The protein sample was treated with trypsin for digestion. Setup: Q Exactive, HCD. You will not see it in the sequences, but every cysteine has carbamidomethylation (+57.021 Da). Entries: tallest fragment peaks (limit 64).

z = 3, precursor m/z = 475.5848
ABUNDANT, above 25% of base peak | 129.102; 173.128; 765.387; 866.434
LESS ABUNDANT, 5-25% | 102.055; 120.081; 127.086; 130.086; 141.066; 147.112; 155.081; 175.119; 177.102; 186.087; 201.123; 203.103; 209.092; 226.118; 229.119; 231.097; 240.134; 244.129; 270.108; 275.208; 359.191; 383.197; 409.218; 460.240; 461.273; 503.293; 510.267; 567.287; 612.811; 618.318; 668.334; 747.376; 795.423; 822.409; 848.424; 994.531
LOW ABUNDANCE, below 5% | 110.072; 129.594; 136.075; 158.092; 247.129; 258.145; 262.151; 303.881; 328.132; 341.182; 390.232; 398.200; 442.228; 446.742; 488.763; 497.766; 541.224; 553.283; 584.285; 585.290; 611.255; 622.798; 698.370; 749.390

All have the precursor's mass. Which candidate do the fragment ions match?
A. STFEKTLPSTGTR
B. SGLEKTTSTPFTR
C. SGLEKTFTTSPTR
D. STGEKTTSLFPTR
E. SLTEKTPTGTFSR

Option E, SLTEKTPTGTFSR. Number of matched b and y ions: 2 for A, 3 for B, 2 for C, 1 for D and 13 for E.

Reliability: confident
Peak labels:
imm. E: 102.06
imm. F: 120.08
y1-NH3: 158.09
a2: 173.13
y1: 175.12
b2: 201.12
TE-CO internal: 203.10
TE internal: 231.10
EK-H2O internal: 240.13
EK internal: 258.15
y2: 262.15
TEK-H2O internal: 341.18
TEK internal: 359.19
y7²⁺: 383.20
y3: 409.22
TEKT internal: 460.24
y9-H2O²⁺: 488.76
y9²⁺: 497.77
y4: 510.27
y10-H2O²⁺: 553.28
y5: 567.29
y11²⁺: 612.81
y6: 668.33
y7-H2O: 747.38
y7: 765.39
y8-H2O: 848.42
y8: 866.43
y9: 994.53